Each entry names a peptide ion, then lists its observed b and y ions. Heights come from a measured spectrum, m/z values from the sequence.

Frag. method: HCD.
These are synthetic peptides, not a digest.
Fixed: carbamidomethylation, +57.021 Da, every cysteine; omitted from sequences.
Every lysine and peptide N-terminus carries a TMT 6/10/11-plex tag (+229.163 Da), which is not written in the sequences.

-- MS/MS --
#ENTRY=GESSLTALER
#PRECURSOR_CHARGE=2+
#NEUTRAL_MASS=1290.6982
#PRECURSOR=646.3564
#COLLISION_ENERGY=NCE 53
175.119: 100 = y1
287.192: 19 = b1
304.162: 11 = y2
416.234: 30 = b2
417.246: 7 = y3
488.283: 6 = y4
503.266: 31 = b3
589.330: 4 = y5
590.298: 71 = b4
702.414: 2 = y6
703.382: 22 = b5
789.446: 1 = y7
804.430: 11 = b6
875.467: 2 = b7
876.479: 3 = y8

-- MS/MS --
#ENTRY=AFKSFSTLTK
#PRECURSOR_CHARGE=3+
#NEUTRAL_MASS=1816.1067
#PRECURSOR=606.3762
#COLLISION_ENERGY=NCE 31
301.207: 43 = b1
376.276: 46 = y1
403.270: 38 = b3(2+)
446.786: 40 = b4(2+)
448.276: 13 = b2
477.323: 84 = y2
520.321: 100 = b5(2+)
563.837: 80 = b6(2+)
590.407: 46 = y3
614.361: 69 = b7(2+)
670.903: 74 = b8(2+)
685.426: 25 = y8(2+)
691.455: 45 = y4
721.426: 37 = b9(2+)
758.961: 63 = y9(2+)
778.487: 69 = y5
925.556: 17 = y6
1012.588: 25 = y7
1039.634: 5 = b5
1126.666: 5 = b6
1227.714: 4 = b7

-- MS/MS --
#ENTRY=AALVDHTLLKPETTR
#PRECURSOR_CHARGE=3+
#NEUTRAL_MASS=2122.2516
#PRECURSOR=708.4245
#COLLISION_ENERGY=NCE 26
175.119: 7 = y1
301.207: 3 = b1
372.244: 2 = b2
377.214: 7 = y3
418.745: 4 = b6(2+)
469.269: 9 = b7(2+)
485.328: 3 = b3
525.811: 5 = b8(2+)
537.329: 2 = y7(2+)
582.353: 3 = b9(2+)
584.397: 3 = b4
593.871: 5 = y8(2+)
603.310: 13 = y5
644.395: 8 = y9(2+)
699.424: 57 = b5
712.925: 100 = y10(2+)
760.982: 25 = b10(2+)
819.972: 2 = y12(2+)
874.030: 6 = b12(2+)
876.514: 2 = y13(2+)
912.033: 3 = y14(2+)
960.568: 3 = y6
975.077: 5 = b14(2+)
1073.652: 3 = y7
1186.736: 2 = y8

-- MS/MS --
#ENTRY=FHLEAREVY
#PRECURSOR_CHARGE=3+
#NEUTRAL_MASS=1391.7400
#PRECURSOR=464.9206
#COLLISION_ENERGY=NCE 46
182.081: 9 = y1
257.652: 8 = b2(2+)
281.150: 2 = y2
314.194: 2 = b3(2+)
377.239: 100 = b1
378.716: 6 = b4(2+)
414.234: 2 = b5(2+)
440.232: 3 = y7(2+)
492.285: 3 = b6(2+)
514.298: 47 = b2
566.293: 3 = y4
627.382: 3 = b3
637.330: 13 = y5
756.424: 2 = b4
766.373: 10 = y6
827.461: 2 = b5
879.457: 3 = y7

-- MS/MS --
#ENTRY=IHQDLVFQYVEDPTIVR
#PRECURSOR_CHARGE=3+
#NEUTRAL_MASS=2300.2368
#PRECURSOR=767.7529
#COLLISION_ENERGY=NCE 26
362.203: 38 = b4(2+)
418.745: 88 = b5(2+)
468.279: 100 = b6(2+)
541.813: 38 = b7(2+)
585.372: 62 = y5
605.843: 100 = b8(2+)
687.374: 62 = b9(2+)
700.399: 25 = y6
736.909: 12 = b10(2+)
829.441: 50 = y7
836.483: 12 = b5
928.510: 62 = y8
935.551: 50 = b6
1082.620: 25 = b7
1091.573: 62 = y9
1219.632: 25 = y10
1366.700: 25 = y11

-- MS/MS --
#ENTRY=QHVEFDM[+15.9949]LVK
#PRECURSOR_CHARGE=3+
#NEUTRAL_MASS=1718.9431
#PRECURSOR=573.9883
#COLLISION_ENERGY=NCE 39
120.081: 11 = immonium F
248.147: 33 = b2(2+)
297.682: 28 = b3(2+)
358.229: 30 = b1
362.203: 72 = b4(2+)
376.276: 100 = y1
435.737: 12 = b5(2+)
475.344: 95 = y2
493.251: 93 = b6(2+)
495.288: 96 = b2
566.768: 17 = b7(2+)
588.428: 31 = y3
594.356: 22 = b3
723.399: 16 = b4
735.464: 3 = y4
850.491: 2 = y5
870.467: 2 = b5
985.494: 6 = b6